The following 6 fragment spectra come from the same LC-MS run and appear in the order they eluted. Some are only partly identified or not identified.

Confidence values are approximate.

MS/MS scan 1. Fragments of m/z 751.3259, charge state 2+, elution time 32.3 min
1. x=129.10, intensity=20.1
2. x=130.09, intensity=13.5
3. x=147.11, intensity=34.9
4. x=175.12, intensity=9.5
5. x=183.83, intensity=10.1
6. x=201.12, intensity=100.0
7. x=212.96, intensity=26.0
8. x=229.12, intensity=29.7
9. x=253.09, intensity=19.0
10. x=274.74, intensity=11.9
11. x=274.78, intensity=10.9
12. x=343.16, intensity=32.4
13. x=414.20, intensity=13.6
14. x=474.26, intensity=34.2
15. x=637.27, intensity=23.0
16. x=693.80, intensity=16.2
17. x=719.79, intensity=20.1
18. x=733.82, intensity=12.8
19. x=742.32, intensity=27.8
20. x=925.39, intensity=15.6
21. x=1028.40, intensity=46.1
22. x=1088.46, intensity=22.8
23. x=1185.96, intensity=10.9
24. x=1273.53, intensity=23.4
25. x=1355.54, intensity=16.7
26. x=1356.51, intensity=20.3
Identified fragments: y1 +K (147.11) | y4 +PTE (474.26) | y8 (925.39) | y9 +Y (1088.46) | y11 +NA (1273.53) | y11(2+) (637.27) | y12(2+) +I (693.80) | b2 +DI (229.12) | b3 +N (343.16) | b4 +A (414.20) | b9 (1028.40) | b12 +PTE (1355.54) | y1-H2O (129.10) | y1-NH3 (130.09) | a2 (201.12) | prec-H2O(2+) (742.32)
First choice: DINAYNGEEPTEK with a sodium ion in place of a proton (+21.982 Da); the site is not settled
Certainty: 90%

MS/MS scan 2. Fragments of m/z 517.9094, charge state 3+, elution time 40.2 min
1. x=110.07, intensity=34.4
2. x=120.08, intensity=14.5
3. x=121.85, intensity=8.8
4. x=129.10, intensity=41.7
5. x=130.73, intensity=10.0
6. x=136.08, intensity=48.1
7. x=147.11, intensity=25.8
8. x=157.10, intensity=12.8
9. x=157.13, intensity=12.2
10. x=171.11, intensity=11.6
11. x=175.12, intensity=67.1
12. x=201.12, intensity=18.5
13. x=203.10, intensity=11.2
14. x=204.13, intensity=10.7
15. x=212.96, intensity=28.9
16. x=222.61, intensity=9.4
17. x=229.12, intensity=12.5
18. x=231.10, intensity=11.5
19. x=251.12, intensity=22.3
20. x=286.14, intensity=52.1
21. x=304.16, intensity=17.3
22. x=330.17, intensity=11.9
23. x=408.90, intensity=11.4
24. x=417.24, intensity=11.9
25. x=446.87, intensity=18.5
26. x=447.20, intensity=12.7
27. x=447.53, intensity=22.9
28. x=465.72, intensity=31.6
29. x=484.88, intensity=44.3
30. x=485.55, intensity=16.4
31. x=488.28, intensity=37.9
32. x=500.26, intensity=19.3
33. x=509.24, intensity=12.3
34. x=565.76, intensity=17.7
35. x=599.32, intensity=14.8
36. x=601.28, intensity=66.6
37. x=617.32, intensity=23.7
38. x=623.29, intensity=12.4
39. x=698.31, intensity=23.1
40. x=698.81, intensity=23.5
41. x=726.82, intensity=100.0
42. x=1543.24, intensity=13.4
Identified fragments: y1 +R (175.12) | y2 +E (304.16) | y3 +L (417.24) | y4 +A (488.28) | y8(2+) (465.72) | y10(2+) +AE (565.76) | y11(2+) +A (601.28) | y12(3+) +H (446.87) | y13(2+) +G (698.31) | y14(2+) +G (726.82) | y14(3+) (484.88) | b2 +VG (157.10) | a2 (129.10) | Imm-H (110.07) | Imm-Y (136.08) | y13(2+) isotope (698.81)
First choice: VGGHAAEYGAEALER + a sodium ion in place of a proton (+21.982 Da) (site open)
Certainty: 90%

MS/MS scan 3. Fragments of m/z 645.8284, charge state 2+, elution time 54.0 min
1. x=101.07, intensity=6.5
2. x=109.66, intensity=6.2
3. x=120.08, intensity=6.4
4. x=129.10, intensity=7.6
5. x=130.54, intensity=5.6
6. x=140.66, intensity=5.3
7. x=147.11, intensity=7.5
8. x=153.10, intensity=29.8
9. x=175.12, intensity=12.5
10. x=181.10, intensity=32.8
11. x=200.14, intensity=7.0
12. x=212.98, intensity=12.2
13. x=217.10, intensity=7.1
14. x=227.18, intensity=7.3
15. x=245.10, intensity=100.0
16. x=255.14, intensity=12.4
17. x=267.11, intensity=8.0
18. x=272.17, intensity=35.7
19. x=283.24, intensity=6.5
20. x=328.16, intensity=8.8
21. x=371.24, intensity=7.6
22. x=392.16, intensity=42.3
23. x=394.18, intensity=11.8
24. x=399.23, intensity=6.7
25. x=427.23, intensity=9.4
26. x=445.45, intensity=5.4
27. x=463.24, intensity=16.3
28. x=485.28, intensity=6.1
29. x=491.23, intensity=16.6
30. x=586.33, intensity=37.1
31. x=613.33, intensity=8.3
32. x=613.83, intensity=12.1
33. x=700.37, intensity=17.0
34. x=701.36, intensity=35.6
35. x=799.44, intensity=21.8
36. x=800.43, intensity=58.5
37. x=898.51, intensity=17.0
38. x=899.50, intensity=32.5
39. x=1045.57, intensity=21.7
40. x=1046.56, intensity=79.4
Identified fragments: y1 +R (175.12) | y2 +P (272.17) | y3 +V (371.24) | y4 +N (485.28) | y5 +T (586.33) | y6 +N[Deamidated] (701.36) | y7 +V (800.43) | y8 +V (899.50) | y9 +F (1046.56) | b2 +PM[Oxidation] (245.10) | b3 +F (392.16) | b4 +V (491.23) | y2-NH3 (255.14) | b2-CH4SO (181.10) | b3-CH4SO (328.16) | b4-CH4SO (427.23) | a2 (217.10) | a4 (463.24) | prec-CH4SO(2+) (613.83) | M[Oxidation]FV internal (394.18) | Imm-F (120.08)
First choice: PM[Oxidation]FVVN[Deamidated]TNVPR
Certainty: 95%
Elemental formula: C57H91N15O17S; Bond coverage: 9 of 10; Stretches of unproven order: P1-M2

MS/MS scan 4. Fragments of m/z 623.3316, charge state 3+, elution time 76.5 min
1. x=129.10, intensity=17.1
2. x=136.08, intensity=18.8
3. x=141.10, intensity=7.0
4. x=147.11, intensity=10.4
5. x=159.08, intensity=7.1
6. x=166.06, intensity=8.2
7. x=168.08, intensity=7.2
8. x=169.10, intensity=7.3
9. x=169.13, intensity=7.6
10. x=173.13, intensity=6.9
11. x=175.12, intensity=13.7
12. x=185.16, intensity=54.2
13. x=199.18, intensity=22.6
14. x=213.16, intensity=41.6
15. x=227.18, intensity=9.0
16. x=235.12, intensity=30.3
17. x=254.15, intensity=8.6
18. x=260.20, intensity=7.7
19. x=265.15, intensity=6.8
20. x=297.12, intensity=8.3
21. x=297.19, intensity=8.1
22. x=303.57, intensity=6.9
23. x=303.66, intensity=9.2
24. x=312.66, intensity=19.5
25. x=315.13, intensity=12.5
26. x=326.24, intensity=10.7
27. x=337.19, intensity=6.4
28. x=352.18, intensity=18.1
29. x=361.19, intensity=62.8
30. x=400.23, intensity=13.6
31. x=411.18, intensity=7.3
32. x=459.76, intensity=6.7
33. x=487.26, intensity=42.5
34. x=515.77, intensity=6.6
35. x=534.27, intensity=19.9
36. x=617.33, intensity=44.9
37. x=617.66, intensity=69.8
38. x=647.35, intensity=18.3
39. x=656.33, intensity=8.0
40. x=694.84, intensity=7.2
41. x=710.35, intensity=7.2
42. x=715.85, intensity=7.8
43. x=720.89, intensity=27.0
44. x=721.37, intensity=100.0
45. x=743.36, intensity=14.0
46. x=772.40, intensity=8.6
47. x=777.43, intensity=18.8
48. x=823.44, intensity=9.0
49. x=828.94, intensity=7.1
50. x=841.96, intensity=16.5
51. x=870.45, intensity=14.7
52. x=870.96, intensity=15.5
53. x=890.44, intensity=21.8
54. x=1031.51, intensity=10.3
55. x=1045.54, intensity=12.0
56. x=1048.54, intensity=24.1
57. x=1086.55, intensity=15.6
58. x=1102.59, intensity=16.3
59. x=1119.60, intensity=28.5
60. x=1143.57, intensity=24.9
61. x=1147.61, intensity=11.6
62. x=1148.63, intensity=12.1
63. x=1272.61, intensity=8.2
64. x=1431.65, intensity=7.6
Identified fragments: -
First choice: not identified

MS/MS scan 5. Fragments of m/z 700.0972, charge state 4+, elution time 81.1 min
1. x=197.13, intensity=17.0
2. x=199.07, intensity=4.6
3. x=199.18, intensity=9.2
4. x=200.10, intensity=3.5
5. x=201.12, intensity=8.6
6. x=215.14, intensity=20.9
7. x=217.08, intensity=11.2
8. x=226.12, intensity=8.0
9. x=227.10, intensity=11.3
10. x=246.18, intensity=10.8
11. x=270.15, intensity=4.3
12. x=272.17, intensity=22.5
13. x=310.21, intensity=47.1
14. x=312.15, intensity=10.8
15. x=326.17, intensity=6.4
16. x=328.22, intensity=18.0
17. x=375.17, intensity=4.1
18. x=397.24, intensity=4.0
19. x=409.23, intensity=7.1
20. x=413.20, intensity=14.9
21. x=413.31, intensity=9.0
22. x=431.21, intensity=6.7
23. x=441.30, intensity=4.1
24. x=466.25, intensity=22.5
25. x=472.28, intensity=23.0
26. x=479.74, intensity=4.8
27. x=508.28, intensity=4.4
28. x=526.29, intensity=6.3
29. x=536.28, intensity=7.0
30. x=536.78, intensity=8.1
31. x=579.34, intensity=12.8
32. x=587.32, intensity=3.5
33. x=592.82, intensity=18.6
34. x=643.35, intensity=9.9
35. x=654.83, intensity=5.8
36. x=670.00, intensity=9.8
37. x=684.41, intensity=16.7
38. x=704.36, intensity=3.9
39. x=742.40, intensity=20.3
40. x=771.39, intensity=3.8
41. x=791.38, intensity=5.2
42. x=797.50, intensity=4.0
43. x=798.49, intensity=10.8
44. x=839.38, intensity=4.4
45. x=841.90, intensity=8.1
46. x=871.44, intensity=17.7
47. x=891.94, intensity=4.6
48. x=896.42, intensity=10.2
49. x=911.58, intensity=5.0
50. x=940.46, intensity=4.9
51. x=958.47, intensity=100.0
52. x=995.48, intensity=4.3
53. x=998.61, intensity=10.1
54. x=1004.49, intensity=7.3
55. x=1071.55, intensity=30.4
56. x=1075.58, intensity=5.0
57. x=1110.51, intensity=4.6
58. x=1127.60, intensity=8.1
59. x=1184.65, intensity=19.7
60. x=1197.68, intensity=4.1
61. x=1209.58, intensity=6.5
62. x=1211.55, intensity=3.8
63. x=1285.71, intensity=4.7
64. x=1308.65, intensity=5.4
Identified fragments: y2 +VK (246.18) | y4 +PE (472.28) | y7 +HDD (839.38) | y8 +G (896.42) | y9 +V (995.48) | y10 +D (1110.51) | y11 +V (1209.58) | y12 +V (1308.65) | y12(2+) (654.83) | y13(2+) +V (704.36) | y14(2+) +C[Propionamide] (791.38) | y15(2+) +T (841.90) | y18(2+) +PEV (1004.49) | y18(3+) (670.00) | b2 +DT (217.08) | b4 +LT (431.21) | b2-H2O (199.07) | b3-H2O (312.15) | b4-H2O (413.20) | b5-H2O (526.29) | b8-H2O (771.39) | LTI-H2O internal (310.21) | PEV internal (326.17) | LTI internal (328.22) | VTC[Propionamide] internal (375.17)
First choice: DTLTISGTPEVTC[Propionamide]VVVDVGHDDPEVK as its M+1 isotope
Certainty: 99%
Elemental formula: C119H194N30O45S; Bond coverage: 14 of 25; Stretches of unproven order: D1-T2, L3-T4, I5-T8, P9-V11, H20-D22, P23-E24, V25-K26

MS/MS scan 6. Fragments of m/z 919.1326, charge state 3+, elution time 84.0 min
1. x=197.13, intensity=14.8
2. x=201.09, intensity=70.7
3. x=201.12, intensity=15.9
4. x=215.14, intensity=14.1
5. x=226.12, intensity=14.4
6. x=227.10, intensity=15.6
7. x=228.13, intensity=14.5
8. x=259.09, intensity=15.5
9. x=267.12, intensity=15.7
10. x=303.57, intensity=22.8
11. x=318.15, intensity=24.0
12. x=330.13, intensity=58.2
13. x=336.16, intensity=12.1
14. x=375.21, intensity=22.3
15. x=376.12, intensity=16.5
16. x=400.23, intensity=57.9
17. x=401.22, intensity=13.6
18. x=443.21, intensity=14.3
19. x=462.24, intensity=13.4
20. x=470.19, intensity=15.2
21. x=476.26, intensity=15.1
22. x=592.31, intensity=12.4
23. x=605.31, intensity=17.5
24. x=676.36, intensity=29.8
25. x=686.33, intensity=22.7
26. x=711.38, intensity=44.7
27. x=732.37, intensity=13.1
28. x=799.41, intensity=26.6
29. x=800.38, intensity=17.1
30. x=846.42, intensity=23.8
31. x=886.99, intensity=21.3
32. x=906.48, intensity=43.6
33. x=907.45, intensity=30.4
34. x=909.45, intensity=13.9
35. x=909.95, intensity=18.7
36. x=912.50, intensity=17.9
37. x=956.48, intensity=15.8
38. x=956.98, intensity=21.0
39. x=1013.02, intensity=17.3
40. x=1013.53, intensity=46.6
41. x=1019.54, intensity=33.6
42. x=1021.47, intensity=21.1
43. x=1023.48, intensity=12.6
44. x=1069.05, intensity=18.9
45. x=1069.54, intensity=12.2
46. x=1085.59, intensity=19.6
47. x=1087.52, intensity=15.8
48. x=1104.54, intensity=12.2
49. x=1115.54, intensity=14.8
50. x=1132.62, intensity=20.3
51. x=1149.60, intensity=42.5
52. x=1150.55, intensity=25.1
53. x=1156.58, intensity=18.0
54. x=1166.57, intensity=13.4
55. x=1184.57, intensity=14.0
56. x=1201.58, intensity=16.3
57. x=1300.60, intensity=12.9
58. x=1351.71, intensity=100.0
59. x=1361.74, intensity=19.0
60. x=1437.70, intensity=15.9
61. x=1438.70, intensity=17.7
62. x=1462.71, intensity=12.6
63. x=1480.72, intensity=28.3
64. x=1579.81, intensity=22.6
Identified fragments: y3 +PMK (375.21) | y4 +S (462.24) | y6 +SH (686.33) | y7 +L (799.41) | y8 +I (912.50) | y12 (1351.71) | y12(2+) (676.36) | y13 +E (1480.72) | y14 +V (1579.81) | y17(2+) +GFQ (956.48) | y18(2+) +L (1013.02) | b2 +AE (201.09) | b3 +E (330.13) | b4 +L (443.21) | y13-H2O (1462.71) | y13-NH3(2+) (732.37) | b11-H2O (1156.58) | EPDQ internal (470.19) | y17(2+) isotope (956.98) | y18(2+) isotope (1013.53)
First choice: AEELSAQLGFQVEPDQVILSHSPMK as its M+2 isotope
Certainty: 80%
Other possibilities: AEELSAQLGFQ[Deamidated]VEPDQVILSHSPMK as its M+1 isotope, 10%; AEELSAQ[Deamidated]LGFQVEPDQVILSHSPMK as its M+1 isotope, 10%
Either deamidation, or the instrument picked a heavier isotope.

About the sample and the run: The sample originates from Bos taurus. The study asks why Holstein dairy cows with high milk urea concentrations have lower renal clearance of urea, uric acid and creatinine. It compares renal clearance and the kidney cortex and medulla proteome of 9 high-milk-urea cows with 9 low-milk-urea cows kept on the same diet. Recorded for this sample: strain: German Holstein; material: kidney cortex and medulla; medium: total mixed ration, 15% crude protein. The peptides come from proteins digested with trypsin. Instrument of acquisition: Q Exactive HF.